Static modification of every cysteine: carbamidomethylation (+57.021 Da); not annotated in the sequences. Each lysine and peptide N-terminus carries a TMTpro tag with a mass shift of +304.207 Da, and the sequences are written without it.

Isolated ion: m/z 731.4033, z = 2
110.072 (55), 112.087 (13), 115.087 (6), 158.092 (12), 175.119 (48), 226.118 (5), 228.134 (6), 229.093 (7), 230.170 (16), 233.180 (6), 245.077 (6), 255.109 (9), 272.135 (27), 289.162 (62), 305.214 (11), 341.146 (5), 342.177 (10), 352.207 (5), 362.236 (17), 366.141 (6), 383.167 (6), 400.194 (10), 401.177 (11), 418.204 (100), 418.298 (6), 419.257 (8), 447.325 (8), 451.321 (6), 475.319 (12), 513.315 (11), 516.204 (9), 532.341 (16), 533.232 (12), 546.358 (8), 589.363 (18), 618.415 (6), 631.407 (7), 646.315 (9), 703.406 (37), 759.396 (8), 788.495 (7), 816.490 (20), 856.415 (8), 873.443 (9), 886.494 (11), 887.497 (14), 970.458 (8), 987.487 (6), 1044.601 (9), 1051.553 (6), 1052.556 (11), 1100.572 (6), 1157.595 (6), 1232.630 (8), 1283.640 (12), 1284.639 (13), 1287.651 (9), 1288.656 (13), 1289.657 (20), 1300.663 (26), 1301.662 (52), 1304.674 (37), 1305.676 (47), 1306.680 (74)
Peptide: GLNNLLDENR [0.99]
Elemental formula: C55[13C]7H105N17[15N]2O21 | Calculated mass: 1460.7908 Da | Error: +0.9 ppm | Intensity explained: 49% | Backbone bonds with an ion: 9 of 9 | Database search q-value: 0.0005 | Precursor neutral mass: 1460.792 Da | Order taken from the database: none
Peak labels:
110.072 55 n/a
112.087 13 Imm-R-NH3
115.087 6 n/a
158.092 12 y1-NH3
175.119 48 y1
226.118 5 n/a
228.134 6 int. LN
229.093 7 int. NN
230.170 16 n/a
233.180 6 n/a
245.077 6 int. DE
255.109 9 n/a
272.135 27 y2-NH3
289.162 62 y2
305.214 11 tag ion
341.146 5 n/a
342.177 10 int. LNN
352.207 5 n/a
362.236 17 b1
366.141 6 n/a
383.167 6 n/a
400.194 10 y3-H2O
401.177 11 y3-NH3
418.204 100 y3
418.298 6 n/a
419.257 8 n/a
447.325 8 a2
451.321 6 n/a
475.319 12 b2
513.315 11 n/a
516.204 9 y4-NH3
532.341 16 n/a
533.232 12 y4
546.358 8 n/a
589.363 18 b3
618.415 6 n/a
631.407 7 n/a
646.315 9 y5
703.406 37 b4
759.396 8 y6
788.495 7 a5
816.490 20 b5
856.415 8 y7-NH3
873.443 9 y7
886.494 11 n/a
887.497 14 n/a
970.458 8 y8-NH3
987.487 6 y8
1044.601 9 b7
1051.553 6 n/a
1052.556 11 n/a
1100.572 6 y9
1157.595 6 n/a
1232.630 8 n/a
1283.640 12 n/a
1284.639 13 n/a
1287.651 9 n/a
1288.656 13 n/a
1289.657 20 n/a
1300.663 26 n/a
1301.662 52 n/a
1304.674 37 n/a
1305.676 47 n/a
1306.680 74 n/a

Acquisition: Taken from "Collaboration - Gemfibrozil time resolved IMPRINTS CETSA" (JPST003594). The sample was taken from Homo sapiens. Time-resolved IMPRINTS-CETSA (thermal shift proteomics) study of PC3 prostate cancer cells treated with 1 mM gemfibrozil, to find proteins whose thermal stability changes over time after treatment. DMSO control and four treatment times (30 min, 2 h, 6 h, 12 h) in three biological replicates were TMT16-multiplexed per heating temperature and fractionated before LC-MS. Sample details: strain: PC3; fraction: 8. The protein sample was treated with trypsin for digestion. Instrument: Q Exactive; fragmentation: HCD.